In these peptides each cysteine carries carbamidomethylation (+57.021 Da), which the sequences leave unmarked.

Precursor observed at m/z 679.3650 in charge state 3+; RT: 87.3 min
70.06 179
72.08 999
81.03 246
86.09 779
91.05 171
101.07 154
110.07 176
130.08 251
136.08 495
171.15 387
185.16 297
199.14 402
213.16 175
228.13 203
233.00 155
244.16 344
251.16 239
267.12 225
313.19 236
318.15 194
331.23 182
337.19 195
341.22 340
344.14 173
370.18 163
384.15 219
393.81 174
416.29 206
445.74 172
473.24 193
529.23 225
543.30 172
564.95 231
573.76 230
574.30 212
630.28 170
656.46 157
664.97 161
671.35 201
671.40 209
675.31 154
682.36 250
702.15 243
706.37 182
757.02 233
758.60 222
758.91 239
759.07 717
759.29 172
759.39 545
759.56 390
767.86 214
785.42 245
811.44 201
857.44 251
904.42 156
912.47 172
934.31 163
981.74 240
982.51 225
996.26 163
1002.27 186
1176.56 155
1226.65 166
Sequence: VIAKPDWPFYLYTTPPK
ID confidence: 0.90
Alternative assignments: none close
Chemical formula: C102H146N20O24
Calculated monoisotopic mass: 2035.0819 Da
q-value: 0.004
Source protein: Tether containing UBX domain for GLUT4 (L484_017661, W9S8K7)
Measured neutral mass: 2035.073 Da
Order taken from the database: V1-I2, A3-W7, P8-F9, Y10-L11, P16-K17
Annotation:
70.06 179 immonium P
72.08 999 immonium V
81.03 246 n/a
86.09 779 immonium L/I
91.05 171 n/a
101.07 154 n/a
110.07 176 n/a
130.08 251 y1-NH3
136.08 495 immonium Y
171.15 387 n/a
185.16 297 a2
199.14 402 n/a
213.16 175 b2
228.13 203 n/a
233.00 155 n/a
244.16 344 y2
251.16 239 n/a
267.12 225 n/a
313.19 236 n/a
318.15 194 n/a
331.23 182 n/a
337.19 195 n/a
341.22 340 y3
344.14 173 n/a
370.18 163 n/a
384.15 219 n/a
393.81 174 n/a
416.29 206 n/a
445.74 172 b8-NH3++
473.24 193 n/a
529.23 225 n/a
543.30 172 y5
564.95 231 n/a
573.76 230 n/a
574.30 212 n/a
630.28 170 n/a
656.46 157 n/a
664.97 161 n/a
671.35 201 n/a
671.40 209 n/a
675.31 154 n/a
682.36 250 n/a
702.15 243 n/a
706.37 182 y6
757.02 233 n/a
758.60 222 n/a
758.91 239 n/a
759.07 717 n/a
759.29 172 n/a
759.39 545 n/a
759.56 390 n/a
767.86 214 n/a
785.42 245 n/a
811.44 201 n/a
857.44 251 n/a
904.42 156 n/a
912.47 172 y15++
934.31 163 n/a
981.74 240 n/a
982.51 225 y8
996.26 163 n/a
1002.27 186 n/a
1176.56 155 n/a
1226.65 166 y10

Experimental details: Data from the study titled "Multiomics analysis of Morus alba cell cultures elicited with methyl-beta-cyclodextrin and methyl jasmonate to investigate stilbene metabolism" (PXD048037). organism=Morus alba. Sample conditions: material: suspension culture cells; extract: total protein, phenol extraction, tryptic digest. Enzymatic digestion was performed using trypsin. The instrument in this experiment was 6550 iFunnel Q-TOF LC/MS; ions were fragmented by CID.